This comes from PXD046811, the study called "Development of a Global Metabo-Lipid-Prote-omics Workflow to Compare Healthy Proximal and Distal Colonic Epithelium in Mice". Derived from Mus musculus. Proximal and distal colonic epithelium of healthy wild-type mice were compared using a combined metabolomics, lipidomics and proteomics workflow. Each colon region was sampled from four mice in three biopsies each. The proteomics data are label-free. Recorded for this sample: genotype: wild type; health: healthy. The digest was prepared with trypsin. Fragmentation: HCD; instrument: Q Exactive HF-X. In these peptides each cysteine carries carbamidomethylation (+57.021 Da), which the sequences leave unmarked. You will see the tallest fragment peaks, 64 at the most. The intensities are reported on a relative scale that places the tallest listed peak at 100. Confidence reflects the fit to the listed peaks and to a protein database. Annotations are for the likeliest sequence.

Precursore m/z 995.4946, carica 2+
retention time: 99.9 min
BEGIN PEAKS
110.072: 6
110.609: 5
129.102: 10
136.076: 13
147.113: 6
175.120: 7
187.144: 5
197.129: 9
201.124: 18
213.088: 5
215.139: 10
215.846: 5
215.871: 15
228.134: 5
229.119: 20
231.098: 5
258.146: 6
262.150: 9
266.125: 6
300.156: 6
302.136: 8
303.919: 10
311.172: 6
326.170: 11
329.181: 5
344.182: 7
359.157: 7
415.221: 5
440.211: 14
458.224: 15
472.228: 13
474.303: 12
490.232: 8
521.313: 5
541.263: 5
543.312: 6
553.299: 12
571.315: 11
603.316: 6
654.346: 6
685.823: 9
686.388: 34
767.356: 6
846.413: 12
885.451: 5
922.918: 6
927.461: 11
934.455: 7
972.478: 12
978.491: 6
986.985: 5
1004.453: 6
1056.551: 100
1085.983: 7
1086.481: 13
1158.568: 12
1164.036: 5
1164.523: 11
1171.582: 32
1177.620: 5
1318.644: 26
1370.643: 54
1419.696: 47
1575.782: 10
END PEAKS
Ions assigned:
mz,ion
1056.551,y(9)
1419.696,y(12)
686.388,y(6)
1171.582,y(10)
1318.644,y(11)
229.119,internal DL
201.124,internal VT
474.303,y(4)
553.299,b(6)-H2O
846.413,y(7)
571.315,b(6)
326.170,b(3)-H2O
1575.782,y(14)
215.139,b(2)
262.150,y(2)
197.129,b(2)-H2O
302.136,internal TEA
344.182,b(3)
175.120,y(1)
359.157,internal TEAG
934.455,b(9)
543.312,a(6)
654.346,b(7)-H2O
258.146,internal GVT
986.985,precursor-NH3^2+
228.134,internal AGV
415.221,b(4)
329.181,internal AGVT
213.088,internal DP
231.098,internal TE
187.144,a(2)
Best hit: ITEAGVTFDPLCPDLVSR - very likely, 90%
PTMs: only the fixed ones; Monoisotopic mass: 1988.9877 Da; Explained intensity: 59%; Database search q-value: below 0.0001; Protein's organism: Mus musculus; Observed mass: 1988.975 Da; Order taken from the database: I1-T2, G5-V6, P10-L11, P13-D14, L15-V16